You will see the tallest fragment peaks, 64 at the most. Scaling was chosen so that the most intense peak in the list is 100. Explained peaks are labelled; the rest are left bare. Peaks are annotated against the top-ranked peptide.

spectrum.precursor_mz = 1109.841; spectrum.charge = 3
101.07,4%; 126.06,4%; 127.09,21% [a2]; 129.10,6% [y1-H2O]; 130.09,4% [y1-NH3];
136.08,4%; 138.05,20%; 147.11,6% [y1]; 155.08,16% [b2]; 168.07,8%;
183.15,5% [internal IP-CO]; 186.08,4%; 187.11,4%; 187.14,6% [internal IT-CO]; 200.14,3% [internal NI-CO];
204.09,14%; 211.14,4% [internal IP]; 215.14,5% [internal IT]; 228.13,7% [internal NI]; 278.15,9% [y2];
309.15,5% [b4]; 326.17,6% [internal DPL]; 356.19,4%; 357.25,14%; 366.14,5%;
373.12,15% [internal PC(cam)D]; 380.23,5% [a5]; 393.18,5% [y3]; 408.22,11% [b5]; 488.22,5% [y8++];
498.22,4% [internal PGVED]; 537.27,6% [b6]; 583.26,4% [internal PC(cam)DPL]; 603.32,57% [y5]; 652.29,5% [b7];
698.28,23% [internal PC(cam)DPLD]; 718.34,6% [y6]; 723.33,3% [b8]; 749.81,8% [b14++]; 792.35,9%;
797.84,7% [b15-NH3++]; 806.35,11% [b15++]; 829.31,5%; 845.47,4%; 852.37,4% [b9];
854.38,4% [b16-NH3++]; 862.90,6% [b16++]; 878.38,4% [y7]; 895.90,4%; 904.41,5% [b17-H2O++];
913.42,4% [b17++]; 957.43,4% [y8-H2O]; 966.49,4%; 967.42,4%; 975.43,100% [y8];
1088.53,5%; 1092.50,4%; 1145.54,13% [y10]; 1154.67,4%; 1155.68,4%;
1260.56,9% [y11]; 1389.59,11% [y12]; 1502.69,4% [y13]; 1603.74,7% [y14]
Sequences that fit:
#1 GPPGVEDAEDKC(cam)ENIITIEN(deam)GIPC(cam)DPLDMK 99%
Mods: carbamidomethylation on C12, deamidation on N20 and carbamidomethylation on C24
Molecular formula: C139H223N35O53S3
Calculated mass: 3326.4993 Da
Bond coverage: 21 of 29
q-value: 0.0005
Protein: Collectrin (Cltrn, Q9ESG4)
Taxon: Mus musculus

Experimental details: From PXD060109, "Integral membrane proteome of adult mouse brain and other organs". organism=Mus musculus. Sample details: genotype: wild type; material: kidney; extract: integral membrane fraction (carbonate-extracted); time: adult. Proteins were subjected to digestion with trypsin.